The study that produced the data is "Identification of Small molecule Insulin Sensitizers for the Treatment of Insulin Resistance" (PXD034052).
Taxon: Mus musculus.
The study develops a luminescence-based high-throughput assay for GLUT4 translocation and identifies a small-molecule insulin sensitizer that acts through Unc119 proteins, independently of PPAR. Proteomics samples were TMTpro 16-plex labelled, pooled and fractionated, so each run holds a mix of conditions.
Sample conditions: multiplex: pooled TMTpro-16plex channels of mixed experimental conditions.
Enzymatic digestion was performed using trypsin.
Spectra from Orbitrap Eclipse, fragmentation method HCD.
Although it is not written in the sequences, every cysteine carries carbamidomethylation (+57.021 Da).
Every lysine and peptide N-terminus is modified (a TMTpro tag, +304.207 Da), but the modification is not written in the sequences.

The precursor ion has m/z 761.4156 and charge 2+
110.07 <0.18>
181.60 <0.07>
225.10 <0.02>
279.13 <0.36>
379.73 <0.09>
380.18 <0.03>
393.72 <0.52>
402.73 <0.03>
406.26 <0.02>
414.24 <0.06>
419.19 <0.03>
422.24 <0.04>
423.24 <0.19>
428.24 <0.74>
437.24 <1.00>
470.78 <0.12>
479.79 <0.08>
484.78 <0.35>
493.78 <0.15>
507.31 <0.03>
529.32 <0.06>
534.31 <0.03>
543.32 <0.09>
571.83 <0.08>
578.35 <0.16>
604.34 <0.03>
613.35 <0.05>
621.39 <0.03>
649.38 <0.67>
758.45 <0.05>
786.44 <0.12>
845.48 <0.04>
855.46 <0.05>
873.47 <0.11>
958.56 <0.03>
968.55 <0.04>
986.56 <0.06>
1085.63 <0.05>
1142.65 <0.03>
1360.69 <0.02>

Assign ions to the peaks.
{"y2 +PY": 279.13, "y3 +T": 380.18, "b1 +T": 406.26, "b2 +T": 507.31, "b3 +A": 578.35, "b4 +A": 649.38, "b5 +H": 786.44, "b6 +S": 873.47, "b6²⁺": 437.24, "b7 +L": 986.56, "b7²⁺": 493.78, "b8 +V": 1085.63, "b8²⁺": 543.32, "b9 +G": 1142.65, "b9²⁺": 571.83, "y4-H2O": 419.19, "b6-H2O": 855.46, "b6-H2O²⁺": 428.24, "b7-H2O": 968.55, "b7-H2O²⁺": 484.78, "b8-H2O²⁺": 534.31, "b10-H2O²⁺": 613.35, "a4": 621.39, "a5": 758.45, "a6": 845.48, "a7": 958.56, "internal HS": 225.10, "H immonium": 110.07}

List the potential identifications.
#1 TTAAHSLVGTPY (prob. 99%)

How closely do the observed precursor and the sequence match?
The error is +0.5 ppm, given a calculated m/z of 761.4153.

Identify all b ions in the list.
b1, b2, b3, b4, b5, b6, b7, b8 and b9.

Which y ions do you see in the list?
y2 and y3.